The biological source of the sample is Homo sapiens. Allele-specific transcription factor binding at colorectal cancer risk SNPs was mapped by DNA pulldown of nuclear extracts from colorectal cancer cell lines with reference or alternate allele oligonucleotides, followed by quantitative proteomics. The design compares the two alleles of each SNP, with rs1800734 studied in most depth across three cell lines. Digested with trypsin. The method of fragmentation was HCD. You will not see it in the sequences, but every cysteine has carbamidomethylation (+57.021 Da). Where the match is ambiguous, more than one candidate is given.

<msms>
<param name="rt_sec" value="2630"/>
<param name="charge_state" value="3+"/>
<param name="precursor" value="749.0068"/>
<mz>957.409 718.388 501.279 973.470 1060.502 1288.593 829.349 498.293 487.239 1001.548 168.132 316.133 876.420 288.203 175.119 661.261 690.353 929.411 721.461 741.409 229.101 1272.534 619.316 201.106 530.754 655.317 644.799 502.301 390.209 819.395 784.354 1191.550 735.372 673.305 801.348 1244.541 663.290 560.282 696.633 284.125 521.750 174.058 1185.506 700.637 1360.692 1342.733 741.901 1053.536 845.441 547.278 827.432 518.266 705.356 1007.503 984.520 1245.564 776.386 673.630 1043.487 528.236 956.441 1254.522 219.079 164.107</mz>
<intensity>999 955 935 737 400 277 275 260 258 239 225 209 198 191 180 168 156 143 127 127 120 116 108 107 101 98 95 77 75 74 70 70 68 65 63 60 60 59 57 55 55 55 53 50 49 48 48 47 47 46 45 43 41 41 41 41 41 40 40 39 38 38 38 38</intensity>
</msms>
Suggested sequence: [Acetyl]-MESRDPAQPMSPGEATQSGAR
P(correct): 0.99
Backbone bonds with an ion: 14 of 20
Taxon: Homo sapiens
Neutral mass: 2243.999 Da
Fragment matches: [(957.41, "b8"), (973.47, "y10"), (1060.50, "y11"), (1288.59, "y13"), (829.35, "b7"), (487.24, "y10^2+"), (316.13, "internal-PMS"), (876.42, "y9"), (175.12, "y1"), (661.26, "b5"), (690.35, "y7"), (929.41, "a8"), (229.10, "internal-PM"), (1272.53, "b11"), (619.32, "y6"), (201.11, "internal-PM-CO"), (530.75, "y11^2+"), (644.80, "y13^2+"), (390.21, "y4"), (819.40, "y8"), (1191.55, "y12"), (1244.54, "a11"), (284.13, "internal-DPA"), (521.75, "y11-H2O^2+"), (174.06, "b1"), (1185.51, "b10"), (518.27, "y5"), (956.44, "y10-NH3"), (1254.52, "b11-H2O"), (219.08, "internal-MS")]